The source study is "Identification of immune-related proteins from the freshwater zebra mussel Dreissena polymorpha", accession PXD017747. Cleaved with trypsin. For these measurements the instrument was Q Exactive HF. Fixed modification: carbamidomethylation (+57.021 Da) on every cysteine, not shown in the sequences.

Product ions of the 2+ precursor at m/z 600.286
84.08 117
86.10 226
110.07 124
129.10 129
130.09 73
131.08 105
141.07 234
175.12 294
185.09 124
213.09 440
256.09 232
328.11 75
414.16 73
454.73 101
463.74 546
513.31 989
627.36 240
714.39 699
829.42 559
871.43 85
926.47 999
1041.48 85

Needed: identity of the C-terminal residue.
Arginine, written R.

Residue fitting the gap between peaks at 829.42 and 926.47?
For a gap of 97.05, the match is proline (P), with residue mass 97.05.

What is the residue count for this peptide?
11 residues in total.

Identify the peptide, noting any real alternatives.
ASDPDSNPQLR
Probability: 99%

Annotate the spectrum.
mz,ion
175.12,y(1)
513.31,y(4)
627.36,y(5)
714.39,y(6)
829.42,y(7)
926.47,y(8)
463.74,y(8)^2
454.73,y(8)-H2O^2
141.07,b(2)-H2O
256.09,b(3)-H2O
131.08,a(2)
185.09,int(DP-CO)
213.09,int(DP)
328.11,int(DPD)
414.16,int(PDSN)
86.10,imm. L/I

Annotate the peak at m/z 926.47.
Peak m/z 926.47 -> y(8): the last 8 residues (PDSNPQLR), charge 1+.

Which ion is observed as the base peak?
The ion y(8) gives the peak at m/z 926.47; it corresponds to the last 8 residues (PDSNPQLR), charge 1+.

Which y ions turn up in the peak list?
y1, y4, y5, y6, y7 and y8.

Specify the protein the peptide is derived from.
Cadherin domain-containing protein (DPMN_035204, A0A9D4MA46), residues 169 to 179.